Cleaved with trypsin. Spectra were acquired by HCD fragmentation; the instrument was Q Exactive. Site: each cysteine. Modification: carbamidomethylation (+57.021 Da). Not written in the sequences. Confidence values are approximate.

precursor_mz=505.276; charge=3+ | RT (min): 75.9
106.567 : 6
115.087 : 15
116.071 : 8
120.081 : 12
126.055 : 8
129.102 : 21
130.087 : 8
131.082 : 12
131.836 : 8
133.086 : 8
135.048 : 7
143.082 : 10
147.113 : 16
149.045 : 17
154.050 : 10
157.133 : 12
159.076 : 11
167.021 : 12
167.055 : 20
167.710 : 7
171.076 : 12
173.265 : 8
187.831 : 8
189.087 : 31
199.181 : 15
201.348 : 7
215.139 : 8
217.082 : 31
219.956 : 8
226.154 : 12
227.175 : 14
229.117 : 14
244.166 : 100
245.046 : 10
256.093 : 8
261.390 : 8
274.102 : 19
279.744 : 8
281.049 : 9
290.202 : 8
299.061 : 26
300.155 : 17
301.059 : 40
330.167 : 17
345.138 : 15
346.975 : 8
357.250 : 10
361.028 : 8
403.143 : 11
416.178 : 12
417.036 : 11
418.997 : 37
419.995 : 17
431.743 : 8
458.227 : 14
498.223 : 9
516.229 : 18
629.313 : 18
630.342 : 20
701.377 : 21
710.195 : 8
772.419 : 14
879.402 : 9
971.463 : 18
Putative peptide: SELIDAIAASADLPK 50% / SELIDAIAASADIPK 50%
Measured neutral mass: 1512.806 Da
Ion assignments for the leading candidate: y2 at 244.166, a2 at 189.087, b2 at 217.082, y7 at 701.377, y1-H2O at 129.102, y6 at 630.342, SAD internal at 274.102, b6 at 629.313, b3 at 330.167, IDA internal at 300.155, y1 at 147.113, ASAD internal at 345.138, y8 at 772.419, y2-H2O at 226.154, y3 at 357.250, SAD-H2O internal at 256.093, y1-NH3 at 130.087